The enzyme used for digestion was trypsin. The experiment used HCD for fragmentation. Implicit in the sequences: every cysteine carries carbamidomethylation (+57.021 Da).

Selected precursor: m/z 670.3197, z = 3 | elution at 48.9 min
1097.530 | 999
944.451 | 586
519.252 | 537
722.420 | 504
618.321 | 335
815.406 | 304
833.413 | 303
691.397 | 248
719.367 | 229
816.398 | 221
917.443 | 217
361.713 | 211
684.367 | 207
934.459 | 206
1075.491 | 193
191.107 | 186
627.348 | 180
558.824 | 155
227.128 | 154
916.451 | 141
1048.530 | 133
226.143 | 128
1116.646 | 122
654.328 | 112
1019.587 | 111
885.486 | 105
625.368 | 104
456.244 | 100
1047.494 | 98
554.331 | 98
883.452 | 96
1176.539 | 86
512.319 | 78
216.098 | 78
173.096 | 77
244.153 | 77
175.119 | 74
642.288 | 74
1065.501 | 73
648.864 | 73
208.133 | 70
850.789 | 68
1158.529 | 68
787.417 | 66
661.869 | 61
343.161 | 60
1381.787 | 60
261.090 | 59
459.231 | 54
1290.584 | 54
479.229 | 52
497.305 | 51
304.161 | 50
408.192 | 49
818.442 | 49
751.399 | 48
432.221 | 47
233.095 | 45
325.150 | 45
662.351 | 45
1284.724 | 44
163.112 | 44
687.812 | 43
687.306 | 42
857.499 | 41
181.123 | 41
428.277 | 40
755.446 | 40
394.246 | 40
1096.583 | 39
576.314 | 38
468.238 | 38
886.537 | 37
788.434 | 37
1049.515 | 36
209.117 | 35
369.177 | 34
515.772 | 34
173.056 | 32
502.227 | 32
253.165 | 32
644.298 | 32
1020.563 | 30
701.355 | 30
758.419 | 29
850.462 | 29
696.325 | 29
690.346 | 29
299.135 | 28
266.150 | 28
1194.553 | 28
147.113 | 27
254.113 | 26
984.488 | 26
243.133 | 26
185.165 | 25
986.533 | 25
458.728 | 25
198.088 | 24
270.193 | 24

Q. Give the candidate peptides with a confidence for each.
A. IRIEN(+0.98)GMEMTNTVSQER
Assignment confidence: confident, 99%

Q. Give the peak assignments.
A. b8+ = 944.451 | y4+ = 519.252 | y5+ = 618.321 | b7+ = 815.406 | y7+ = 833.413 | y6+ = 719.367 | b6+ = 684.367 | y8+ = 934.459 | b9+ = 1075.491 | b5+ = 627.348 | y8-H2O+ = 916.451 | y9-H2O+ = 1047.494 | b10+ = 1176.539 | b4+ = 512.319 | internal TN = 216.098 | y1+ = 175.119 | y9+ = 1065.501 | b10-H2O+ = 1158.529 | a7+ = 787.417 | internal ME = 261.090 | b11+ = 1290.584 | y2+ = 304.161 | y3+ = 432.221 | internal MT = 233.095 | b12-H2O++ iso1 = 687.812 | b12-H2O++ = 687.306 | internal N(+0.98)G = 173.056 | y4-NH3+ = 502.227 | b2-NH3+ = 253.165 | y6-H2O+ = 701.355 | b12++ = 696.325 | internal IE = 243.133 | y8-H2O++ = 458.728 | internal TN-H2O = 198.088 | b2+ = 270.193

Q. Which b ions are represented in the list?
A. b2, b4, b5, b6, b7, b8, b9, b10, b11 and b12.

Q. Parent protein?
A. AT-rich interactive domain-containing protein 4A (ARID4A, P29374), residues 869 to 885.

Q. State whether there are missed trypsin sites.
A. Yes: after R2 (1 in all).

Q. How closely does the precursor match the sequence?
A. The calculated value is m/z 670.3191, and the resulting error is +0.9 ppm.